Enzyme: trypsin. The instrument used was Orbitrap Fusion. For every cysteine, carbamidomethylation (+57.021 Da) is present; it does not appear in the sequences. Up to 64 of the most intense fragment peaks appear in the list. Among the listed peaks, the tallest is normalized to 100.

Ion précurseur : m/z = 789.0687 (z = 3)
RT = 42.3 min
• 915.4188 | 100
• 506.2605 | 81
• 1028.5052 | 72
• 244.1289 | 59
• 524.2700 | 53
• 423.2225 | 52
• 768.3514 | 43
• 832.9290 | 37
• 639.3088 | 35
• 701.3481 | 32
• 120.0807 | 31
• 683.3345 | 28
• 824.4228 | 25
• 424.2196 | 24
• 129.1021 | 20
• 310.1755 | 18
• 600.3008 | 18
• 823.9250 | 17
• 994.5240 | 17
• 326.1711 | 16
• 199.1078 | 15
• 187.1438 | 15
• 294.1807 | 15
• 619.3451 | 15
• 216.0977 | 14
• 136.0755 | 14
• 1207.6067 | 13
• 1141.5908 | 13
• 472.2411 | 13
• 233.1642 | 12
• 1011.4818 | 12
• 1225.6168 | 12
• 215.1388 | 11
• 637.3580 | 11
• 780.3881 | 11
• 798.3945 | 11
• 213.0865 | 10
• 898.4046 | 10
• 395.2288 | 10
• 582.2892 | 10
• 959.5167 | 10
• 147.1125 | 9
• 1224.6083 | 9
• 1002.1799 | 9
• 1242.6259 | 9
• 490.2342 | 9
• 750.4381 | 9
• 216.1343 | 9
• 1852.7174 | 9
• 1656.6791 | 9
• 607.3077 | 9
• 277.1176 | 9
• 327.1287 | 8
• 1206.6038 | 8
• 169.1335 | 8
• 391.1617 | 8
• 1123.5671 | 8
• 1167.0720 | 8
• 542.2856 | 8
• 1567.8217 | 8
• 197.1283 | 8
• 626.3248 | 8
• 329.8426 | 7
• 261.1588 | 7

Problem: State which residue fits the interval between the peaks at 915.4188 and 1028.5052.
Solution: With a residue mass of 113.0841, leucine or isoleucine (L/I) matches the gap of 113.0864.

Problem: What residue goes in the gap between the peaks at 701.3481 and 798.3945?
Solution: They sit 97.0464 apart, and that matches proline (P) (residue mass 97.0528).

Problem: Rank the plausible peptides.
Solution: SGVLDGATPPVETIIFENTNYK (0.99)

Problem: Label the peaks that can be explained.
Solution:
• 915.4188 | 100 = y7+
• 506.2605 | 81 = ?
• 1028.5052 | 72 = y8+
• 244.1289 | 59 = b3+
• 524.2700 | 53 = int. PPVET
• 423.2225 | 52 = int. PPVE
• 768.3514 | 43 = y6+
• 832.9290 | 37 = y14++
• 639.3088 | 35 = y5+
• 701.3481 | 32 = b8+
• 120.0807 | 31 = imm F
• 683.3345 | 28 = b8-H2O+
• 824.4228 | 25 = y14-NH3++
• 424.2196 | 24 = y3+
• 129.1021 | 20 = y1-H2O+
• 310.1755 | 18 = y2+
• 600.3008 | 18 = b7+
• 823.9250 | 17 = y14-H2O++
• 994.5240 | 17 = b11+
• 326.1711 | 16 = int. PVE
• 199.1078 | 15 = int. TP
• 187.1438 | 15 = int. TI-CO
• 294.1807 | 15 = int. PPV
• 619.3451 | 15 = ?
• 216.0977 | 14 = int. NT
• 136.0755 | 14 = imm Y
• 1207.6067 | 13 = ?
• 1141.5908 | 13 = y9+
• 472.2411 | 13 = b5+
• 233.1642 | 12 = int. IF-CO
• 1011.4818 | 12 = y8-NH3+
• 1225.6168 | 12 = y10-NH3+
• 215.1388 | 11 = int. TI
• 637.3580 | 11 = int. PPVETI
• 780.3881 | 11 = b9-H2O+
• 798.3945 | 11 = b9+
• 213.0865 | 10 = ?
• 898.4046 | 10 = y7-NH3+
• 395.2288 | 10 = int. TPPV
• 582.2892 | 10 = b7-H2O+
• 959.5167 | 10 = ?
• 147.1125 | 9 = y1+
• 1224.6083 | 9 = b13+
• 1002.1799 | 9 = ?
• 1242.6259 | 9 = y10+
• 490.2342 | 9 = ?
• 750.4381 | 9 = ?
• 216.1343 | 9 = a3+
• 1852.7174 | 9 = ?
• 1656.6791 | 9 = ?
• 607.3077 | 9 = ?
• 277.1176 | 9 = int. FE
• 327.1287 | 8 = ?
• 1206.6038 | 8 = b13-H2O+
• 169.1335 | 8 = int. PV-CO
• 391.1617 | 8 = int. FEN
• 1123.5671 | 8 = b12+
• 1167.0720 | 8 = ?
• 542.2856 | 8 = ?
• 1567.8217 | 8 = y13+
• 197.1283 | 8 = int. PV
• 626.3248 | 8 = ?
• 329.8426 | 7 = ?
• 261.1588 | 7 = int. IF

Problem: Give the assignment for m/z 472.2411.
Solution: The m/z 472.2411 peak is b5+, meaning the first 5 residues (SGVLD), charge 1+.